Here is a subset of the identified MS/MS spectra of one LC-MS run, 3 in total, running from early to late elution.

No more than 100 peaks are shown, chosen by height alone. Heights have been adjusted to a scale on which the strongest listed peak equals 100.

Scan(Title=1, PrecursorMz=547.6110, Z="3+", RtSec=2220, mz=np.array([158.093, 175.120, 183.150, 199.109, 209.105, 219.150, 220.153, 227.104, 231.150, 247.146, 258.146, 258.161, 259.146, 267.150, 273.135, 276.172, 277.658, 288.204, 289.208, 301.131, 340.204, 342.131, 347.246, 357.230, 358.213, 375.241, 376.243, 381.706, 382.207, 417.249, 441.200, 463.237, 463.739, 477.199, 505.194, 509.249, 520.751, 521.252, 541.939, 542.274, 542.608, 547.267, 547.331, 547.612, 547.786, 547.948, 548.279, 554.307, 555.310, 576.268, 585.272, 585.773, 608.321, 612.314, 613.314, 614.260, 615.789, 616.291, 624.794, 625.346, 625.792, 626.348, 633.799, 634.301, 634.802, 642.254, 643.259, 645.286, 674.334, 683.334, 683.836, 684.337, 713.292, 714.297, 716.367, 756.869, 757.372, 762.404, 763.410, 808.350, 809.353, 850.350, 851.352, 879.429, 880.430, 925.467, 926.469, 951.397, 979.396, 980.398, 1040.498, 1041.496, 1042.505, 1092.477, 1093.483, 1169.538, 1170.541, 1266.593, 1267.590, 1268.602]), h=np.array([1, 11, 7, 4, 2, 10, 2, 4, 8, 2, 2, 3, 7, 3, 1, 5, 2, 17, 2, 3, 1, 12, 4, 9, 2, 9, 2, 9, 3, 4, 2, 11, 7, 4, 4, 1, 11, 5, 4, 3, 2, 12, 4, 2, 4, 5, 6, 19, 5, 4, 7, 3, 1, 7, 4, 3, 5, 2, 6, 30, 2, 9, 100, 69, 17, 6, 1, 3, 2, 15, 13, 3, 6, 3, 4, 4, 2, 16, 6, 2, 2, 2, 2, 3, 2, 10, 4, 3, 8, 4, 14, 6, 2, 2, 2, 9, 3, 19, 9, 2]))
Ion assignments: 175.120 y1 +R, 288.204 y2 +I, 417.249 y3 +E, 554.307 y4 +H, 277.658 y4(2+), 625.346 y5 +A, 762.404 y6 +H, 381.706 y6(2+), 925.467 y7 +Y, 463.237 y7(2+), 1040.498 y8 +D, 520.751 y8(2+), 1169.538 y9 +E, 585.272 y9(2+), 1266.593 y10 +P, 633.799 y10(2+), 683.334 y11(2+) +V, 756.869 y12(2+) +F, 276.172 b2 +KF, 375.241 b3 +V, 716.367 b6 +PED, 879.429 b7 +Y, 158.093 y1-NH3, 608.321 y5-NH3, 576.268 y9-H2O(2+), 624.794 y10-H2O(2+), 674.334 y11-H2O(2+), 258.161 b2-H2O, 259.146 b2-NH3, 357.230 b3-H2O, 358.213 b3-NH3, 347.246 a3, 541.939 prec-NH3(3+), 547.612 prec(3+), 199.109 int. PE-CO, 209.105 int. HA, 219.150 int. FV-CO, 227.104 int. PE, 247.146 int. FV, 273.135 int. YH-CO, 301.131 int. YH, 342.131 int. PED, 441.200 int. VPED, 505.194 int. PEDY, 642.254 int. PEDYH, 713.292 int. PEDYHA, 220.153 int. FV-CO isotope, 289.208 y2 isotope, 376.243 b3 isotope, 382.207 y6(2+) isotope, 463.739 y7(2+) isotope, 521.252 y8(2+) isotope, 542.274 prec-NH3(3+) isotope, 542.608 prec-NH3(3+) 2nd isotope, 555.310 y4 isotope, 585.773 y9(2+) isotope, 626.348 y5 isotope, 634.301 y10(2+) isotope, 634.802 y10(2+) 2nd isotope, 643.259 int. PEDYH isotope, 683.836 y11(2+) isotope, 684.337 y11(2+) 2nd isotope, 714.297 int. PEDYHA isotope, 757.372 y12(2+) isotope, 763.410 y6 isotope, 880.430 b7 isotope, 926.469 y7 isotope, 1041.496 y8 isotope, 1042.505 y8 2nd isotope, 1170.541 y9 isotope, 1267.590 y10 isotope, 1268.602 y10 2nd isotope
Potential peptides: {"KFVPEDYHAHEIR": 0.99}
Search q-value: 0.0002 | Measured neutral mass: 1639.811 Da

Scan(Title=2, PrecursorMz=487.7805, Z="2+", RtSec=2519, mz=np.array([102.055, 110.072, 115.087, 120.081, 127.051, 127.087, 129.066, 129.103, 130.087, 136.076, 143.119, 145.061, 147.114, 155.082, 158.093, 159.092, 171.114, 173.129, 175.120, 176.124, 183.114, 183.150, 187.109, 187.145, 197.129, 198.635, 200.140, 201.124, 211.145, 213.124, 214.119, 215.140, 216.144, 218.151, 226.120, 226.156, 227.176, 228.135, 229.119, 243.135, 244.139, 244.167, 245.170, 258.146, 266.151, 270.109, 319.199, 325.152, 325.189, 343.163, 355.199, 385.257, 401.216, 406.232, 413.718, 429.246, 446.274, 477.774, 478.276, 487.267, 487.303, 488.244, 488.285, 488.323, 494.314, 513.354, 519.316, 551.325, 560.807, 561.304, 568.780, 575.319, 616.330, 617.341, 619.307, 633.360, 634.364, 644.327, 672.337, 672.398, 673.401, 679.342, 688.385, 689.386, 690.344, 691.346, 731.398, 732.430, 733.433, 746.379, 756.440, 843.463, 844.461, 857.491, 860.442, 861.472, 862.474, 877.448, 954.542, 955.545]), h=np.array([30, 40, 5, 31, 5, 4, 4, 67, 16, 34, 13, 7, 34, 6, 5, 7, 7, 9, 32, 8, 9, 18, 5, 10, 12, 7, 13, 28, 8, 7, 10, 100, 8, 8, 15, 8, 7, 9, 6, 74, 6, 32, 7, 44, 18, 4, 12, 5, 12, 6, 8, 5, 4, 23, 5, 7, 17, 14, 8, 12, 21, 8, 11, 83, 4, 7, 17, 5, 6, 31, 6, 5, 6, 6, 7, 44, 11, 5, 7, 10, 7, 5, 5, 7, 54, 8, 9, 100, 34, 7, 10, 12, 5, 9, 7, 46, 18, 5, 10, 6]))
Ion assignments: 147.114 y1 +K, 218.151 y2 +A, 319.199 y3 +T, 406.232 y4 +S, 519.316 y5 +L, 633.360 y6 +N, 732.430 y7 +V, 861.472 y8 +E, 243.135 b2 +LE, 129.103 y1-H2O, 130.087 y1-NH3, 200.140 y2-H2O, 201.124 y2-NH3, 616.330 y6-NH3, 843.463 y8-H2O, 551.325 b5-H2O, 215.140 a2, 325.152 int. EVN-H2O, 343.163 int. EVN, 102.055 imm. E, 216.144 a2 isotope, 244.139 b2 isotope, 634.364 y6 isotope, 733.433 y7 isotope, 844.461 y8-H2O isotope, 862.474 y8 isotope
Potential peptides: {"LEVNLSTAK": 0.99}
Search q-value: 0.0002 | Measured neutral mass: 973.546 Da

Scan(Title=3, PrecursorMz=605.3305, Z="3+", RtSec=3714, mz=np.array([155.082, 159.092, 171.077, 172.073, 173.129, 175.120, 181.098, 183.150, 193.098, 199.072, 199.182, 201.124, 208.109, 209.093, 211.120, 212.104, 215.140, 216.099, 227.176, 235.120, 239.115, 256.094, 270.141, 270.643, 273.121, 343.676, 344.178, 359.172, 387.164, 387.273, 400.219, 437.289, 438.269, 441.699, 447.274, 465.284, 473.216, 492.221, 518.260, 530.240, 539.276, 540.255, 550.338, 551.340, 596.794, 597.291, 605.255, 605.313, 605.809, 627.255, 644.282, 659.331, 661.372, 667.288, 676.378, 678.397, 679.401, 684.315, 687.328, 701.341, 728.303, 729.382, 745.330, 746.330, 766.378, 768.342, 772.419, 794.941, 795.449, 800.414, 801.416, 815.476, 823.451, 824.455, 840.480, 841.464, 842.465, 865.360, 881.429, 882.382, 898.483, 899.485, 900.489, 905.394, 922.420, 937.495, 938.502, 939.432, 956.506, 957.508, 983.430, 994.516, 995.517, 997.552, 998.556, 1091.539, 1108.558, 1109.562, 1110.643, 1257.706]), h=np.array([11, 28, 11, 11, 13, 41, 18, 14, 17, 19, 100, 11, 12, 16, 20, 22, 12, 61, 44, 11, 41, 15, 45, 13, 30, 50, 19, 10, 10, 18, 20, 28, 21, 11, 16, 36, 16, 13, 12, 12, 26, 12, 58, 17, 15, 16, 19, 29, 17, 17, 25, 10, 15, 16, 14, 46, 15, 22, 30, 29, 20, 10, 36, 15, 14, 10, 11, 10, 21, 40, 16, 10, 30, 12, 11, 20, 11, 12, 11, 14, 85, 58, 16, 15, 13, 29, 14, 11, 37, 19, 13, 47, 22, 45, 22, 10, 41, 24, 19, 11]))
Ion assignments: 175.120 y1 +R, 387.273 y3 +LV, 550.338 y4 +Y, 678.397 y5 +Q, 841.464 y6 +Y, 898.483 y7 +G, 997.552 y8 +V, 1110.643 y9 +L, 1257.706 y10 +F, 794.941 y13(2+) +PPH, 661.372 y5-NH3, 208.109 b2-H2O, 209.093 b2-NH3, 539.276 b5-H2O, 540.255 b5-NH3, 270.141 b5-H2O(2+), 687.328 b6-NH3, 343.676 b6-H2O(2+), 800.414 b7-NH3, 400.219 b7-H2O(2+), 956.506 b9-NH3, 270.643 b5-H2O(2+) isotope, 344.178 b6-H2O(2+) isotope, 551.340 y4 isotope, 679.401 y5 isotope, 801.416 b7-NH3 isotope, 842.465 y6 isotope, 899.485 y7 isotope, 900.489 y7 2nd isotope, 957.508 b9-NH3 isotope, 998.556 y8 isotope
Potential peptides: {"QPPPHFLVGYQYLVR": 0.99}
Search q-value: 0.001 | Measured neutral mass: 1812.970 Da

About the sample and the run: Enzymatic digestion was performed using trypsin. Data were collected with HCD fragmentation on Orbitrap Fusion.